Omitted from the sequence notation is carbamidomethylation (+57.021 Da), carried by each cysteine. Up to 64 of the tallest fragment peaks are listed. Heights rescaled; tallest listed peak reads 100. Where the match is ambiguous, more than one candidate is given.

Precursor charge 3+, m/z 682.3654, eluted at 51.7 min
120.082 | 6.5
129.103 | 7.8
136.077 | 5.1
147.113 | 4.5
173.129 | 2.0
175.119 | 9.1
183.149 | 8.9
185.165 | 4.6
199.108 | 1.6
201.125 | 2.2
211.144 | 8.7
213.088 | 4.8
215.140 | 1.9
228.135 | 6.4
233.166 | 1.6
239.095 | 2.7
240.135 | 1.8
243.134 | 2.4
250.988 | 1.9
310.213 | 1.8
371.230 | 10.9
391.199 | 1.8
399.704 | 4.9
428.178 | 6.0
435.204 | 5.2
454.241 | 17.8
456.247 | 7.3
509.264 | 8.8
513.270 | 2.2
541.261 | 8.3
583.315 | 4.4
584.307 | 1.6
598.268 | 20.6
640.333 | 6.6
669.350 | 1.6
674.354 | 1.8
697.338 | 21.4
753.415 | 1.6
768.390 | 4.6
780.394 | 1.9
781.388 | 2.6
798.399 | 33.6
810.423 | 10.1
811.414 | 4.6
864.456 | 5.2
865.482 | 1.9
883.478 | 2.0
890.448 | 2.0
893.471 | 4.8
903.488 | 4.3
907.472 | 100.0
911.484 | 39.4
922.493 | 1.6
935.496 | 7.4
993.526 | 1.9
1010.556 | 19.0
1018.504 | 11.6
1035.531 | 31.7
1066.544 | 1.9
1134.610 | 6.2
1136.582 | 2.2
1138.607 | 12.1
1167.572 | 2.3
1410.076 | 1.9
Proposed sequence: KELPDSQLVQPLVYMER
Confidence in the match: confident
Alternative assignments: none found
Mods: none | Monoisotopic mass: 2044.0663 Da | Error: +3.9 ppm | Protein match: Carbohydrate sulfotransferase 10 (CHST10, O43529) | Order not shown by the fragments: K1-L3, P4-D5, S6-Q7, M15-E16
Fragment matches:
136.077 imm(Y)
175.119 y1
183.149 internal LP-CO
211.144 internal LP
213.088 internal PD
215.140 internal EL-CO
228.135 internal VQ
240.135 b2-H2O
243.134 internal EL
310.213 internal PLV
371.230 b3
399.704 b7++
428.178 internal PDSQ
435.204 y3
454.241 y7++
456.247 b8++
509.264 y8-H2O++
541.261 internal PDSQL
583.315 b5
598.268 y4
640.333 internal PDSQLV
697.338 y5
780.394 b7-H2O
798.399 b7
810.423 y6
890.448 y7-NH3
893.471 b8-H2O
907.472 y7
911.484 b8
993.526 b9-NH3
1010.556 b9
1018.504 y8-NH3
1035.531 y8
1134.610 y9
1138.607 b10

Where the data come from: Source species: Homo sapiens. Acquired with HCD fragmentation.